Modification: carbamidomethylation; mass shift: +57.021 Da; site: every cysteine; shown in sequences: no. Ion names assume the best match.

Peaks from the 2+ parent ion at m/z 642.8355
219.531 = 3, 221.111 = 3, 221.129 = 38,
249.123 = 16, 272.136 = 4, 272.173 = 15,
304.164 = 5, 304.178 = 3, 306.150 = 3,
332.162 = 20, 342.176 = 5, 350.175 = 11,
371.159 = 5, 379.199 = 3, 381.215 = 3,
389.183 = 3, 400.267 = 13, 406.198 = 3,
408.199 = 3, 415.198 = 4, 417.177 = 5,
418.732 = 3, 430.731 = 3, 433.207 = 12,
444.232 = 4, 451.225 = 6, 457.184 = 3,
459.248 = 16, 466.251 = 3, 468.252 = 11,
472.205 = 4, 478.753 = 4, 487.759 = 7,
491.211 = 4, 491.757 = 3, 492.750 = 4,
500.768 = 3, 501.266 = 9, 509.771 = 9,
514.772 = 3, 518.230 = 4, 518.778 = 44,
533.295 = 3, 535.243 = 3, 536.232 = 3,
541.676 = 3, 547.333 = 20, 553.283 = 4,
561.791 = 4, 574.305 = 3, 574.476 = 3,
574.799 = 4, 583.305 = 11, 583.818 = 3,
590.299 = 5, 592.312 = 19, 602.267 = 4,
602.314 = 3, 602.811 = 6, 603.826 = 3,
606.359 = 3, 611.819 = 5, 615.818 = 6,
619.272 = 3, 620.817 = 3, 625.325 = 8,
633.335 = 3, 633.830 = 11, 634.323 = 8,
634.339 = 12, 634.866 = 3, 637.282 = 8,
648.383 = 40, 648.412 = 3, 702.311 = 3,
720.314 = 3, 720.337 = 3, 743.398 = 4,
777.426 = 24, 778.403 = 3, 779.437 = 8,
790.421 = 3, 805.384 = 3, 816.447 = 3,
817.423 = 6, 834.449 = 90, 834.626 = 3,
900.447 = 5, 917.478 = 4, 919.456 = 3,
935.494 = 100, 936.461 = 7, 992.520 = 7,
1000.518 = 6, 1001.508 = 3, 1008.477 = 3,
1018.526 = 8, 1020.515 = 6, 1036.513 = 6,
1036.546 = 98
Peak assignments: 221.13 = a2+; 249.12 = b2+; 272.17 = y2+; 332.16 = b3-H2O+; 350.18 = b3+; 400.27 = y3+; 459.25 = y8-H2O++; 468.25 = y8++; 509.77 = y9-H2O++; 518.78 = y9++; 547.33 = y4+; 583.31 = y10-H2O++; 592.31 = y10++; 619.27 = b6-H2O+; 633.83 = p-H2O++; 634.32 = p-NH3++; 637.28 = b6+; 648.38 = y5+; 720.31 = b7-H2O+; 777.43 = y6+; 917.48 = y8-H2O+; 935.49 = y8+; 1018.53 = y9-H2O+; 1036.55 = y9+
Top hit: TFTSAETFKPR
Certainty: near certain
Mods: none; Elemental formula: C58H89N15O18; Mass error: +4.2 ppm; Backbone bonds with an ion: 8 of 10; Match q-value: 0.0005; Observed mass: 1283.656 Da; Order not fixed by the main ion series: S4-A5, P10-R11

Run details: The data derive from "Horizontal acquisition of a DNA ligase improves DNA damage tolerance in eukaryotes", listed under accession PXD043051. The sample was prepared from Adineta vaga. The sample was digested using trypsin. Mass spectrometer used: timsTOF Pro.